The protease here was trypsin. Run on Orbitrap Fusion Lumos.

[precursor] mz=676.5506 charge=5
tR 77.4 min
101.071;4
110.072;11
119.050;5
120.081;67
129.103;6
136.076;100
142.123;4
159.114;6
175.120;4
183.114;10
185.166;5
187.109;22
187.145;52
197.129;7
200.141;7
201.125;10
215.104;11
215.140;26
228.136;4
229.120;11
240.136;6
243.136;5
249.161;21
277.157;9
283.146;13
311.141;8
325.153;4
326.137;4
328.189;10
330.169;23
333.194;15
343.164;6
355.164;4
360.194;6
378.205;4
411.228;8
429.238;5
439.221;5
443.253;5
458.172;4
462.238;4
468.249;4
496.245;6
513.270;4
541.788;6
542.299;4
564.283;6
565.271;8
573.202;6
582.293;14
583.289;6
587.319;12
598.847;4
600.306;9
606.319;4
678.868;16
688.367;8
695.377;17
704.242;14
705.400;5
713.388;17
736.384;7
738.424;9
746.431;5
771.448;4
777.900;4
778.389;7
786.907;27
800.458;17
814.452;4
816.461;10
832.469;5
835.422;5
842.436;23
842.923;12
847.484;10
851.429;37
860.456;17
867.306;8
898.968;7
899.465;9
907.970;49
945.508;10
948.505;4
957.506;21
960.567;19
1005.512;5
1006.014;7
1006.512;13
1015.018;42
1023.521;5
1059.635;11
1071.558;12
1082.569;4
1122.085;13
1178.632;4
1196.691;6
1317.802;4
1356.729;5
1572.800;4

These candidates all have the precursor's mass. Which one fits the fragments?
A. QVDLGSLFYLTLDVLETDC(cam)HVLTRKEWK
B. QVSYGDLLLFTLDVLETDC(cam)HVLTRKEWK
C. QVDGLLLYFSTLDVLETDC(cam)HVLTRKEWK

A fits best. The b and y ions that match come to 27 for A, 20 for B and 22 for C.

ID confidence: very high
Marked peaks:
immonium Y: 136.076
immonium F: 120.081
int LT-28: 187.145
y14^2: 907.970
y16^2: 1015.018
y13^2: 851.429
y12^2: 786.907
int LT: 215.140
int TLD: 330.169
int VD-28: 187.109
int YL-28: 249.161
y15^2: 957.506
y7: 960.567
b7: 713.388
b8: 860.456
b7-18: 695.377
y10^2: 678.868
y2: 333.194
b6-18: 582.293
int FY-28: 283.146
y16-17^2: 1006.512
y18^2: 1122.085
y17^2: 1071.558
y8: 1059.635
int VD: 215.104
int DL: 229.120
immonium H: 110.072
int SL-18: 183.114
int SL: 201.125
int VDL: 328.189
y6: 847.484
b6: 600.306
y14-17^2: 899.465
int YL: 277.157
int FY: 311.141
a2: 200.141
int LT-18: 197.129
y11^2: 736.384
y12-17^2: 778.389
y16-18^2: 1006.014
y14-18^2: 898.968
y1-18: 129.103
y9: 1196.691
b3: 343.164
int YLT-18: 360.194
b5-17: 496.245
int LE: 243.136
int TLDV: 429.238
b4-17: 439.221
int LTLD: 443.253
b9: 1023.521
y10: 1356.729
y5: 746.431
b9-18: 1005.512
y12-18^2: 777.900
int YLT: 378.205
b3-18: 325.153
b3-17: 326.137
y3: 462.238
b2: 228.136
y19^2: 1178.632
y9^2: 598.847
y15-18^2: 948.505
a1: 101.071
y12: 1572.800
b5: 513.270